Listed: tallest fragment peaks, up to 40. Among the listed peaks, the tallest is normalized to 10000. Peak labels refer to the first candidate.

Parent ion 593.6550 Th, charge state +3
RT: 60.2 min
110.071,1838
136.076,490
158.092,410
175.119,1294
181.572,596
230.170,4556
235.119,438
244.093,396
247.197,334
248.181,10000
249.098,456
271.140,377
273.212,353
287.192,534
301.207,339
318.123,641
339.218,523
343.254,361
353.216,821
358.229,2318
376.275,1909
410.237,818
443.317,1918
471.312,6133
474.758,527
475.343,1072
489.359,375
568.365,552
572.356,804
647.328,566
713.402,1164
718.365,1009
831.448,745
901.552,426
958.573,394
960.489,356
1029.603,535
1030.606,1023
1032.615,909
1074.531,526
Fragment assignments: 175.119: y(1)+ +R, 647.328: y(5)+, 718.365: y(6)+ +A, 831.448: y(7)+ +I, 960.489: y(8)+ +E, 1074.531: y(9)+ +N, 301.207: b(1)+ +(tmt)-A, 358.229: b(2)+ +G, 471.312: b(3)+ +L, 568.365: b(4)+ +P, 353.216: b(5)++ +H, 410.237: b(6)++ +N, 474.758: b(7)++ +E, 158.092: y(1)-NH3+, 318.123: y(2)-NH3+, 273.212: a(1)+, 443.317: a(3)+, 235.119: internal-PH, 244.093: internal-NE, 271.140: internal-AAQ, 110.071: H immonium, 230.170: whole tag
Peptide: (tmt)-AGLPHNEIAAQIC(cam)R (secure, 99%)
Theoretical neutral mass: 1777.9460 Da
Error: -1.6 ppm
Explained intensity: 55%
Bonds covered: 10 of 13
Observed mass: 1777.943 Da
Residues whose order the peaks leave open: A10-C13

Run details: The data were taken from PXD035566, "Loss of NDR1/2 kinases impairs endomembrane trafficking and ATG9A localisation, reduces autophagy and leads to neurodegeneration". Origin (species): Mus musculus. Sample details: strain: C57BL/6J background; material: hippocampus; time: postnatal day 20; extract: total proteome (phospho-enrichment flow-through), high-pH reversed-phase fraction; tmt mix: 5 control and 5 Ndr1/2 double knockout hippocampi; fraction: high-pH fraction 4. Protein cleavage by trypsin. The peptide ions were fragmented by HCD; the mass spectrometer was Orbitrap Eclipse.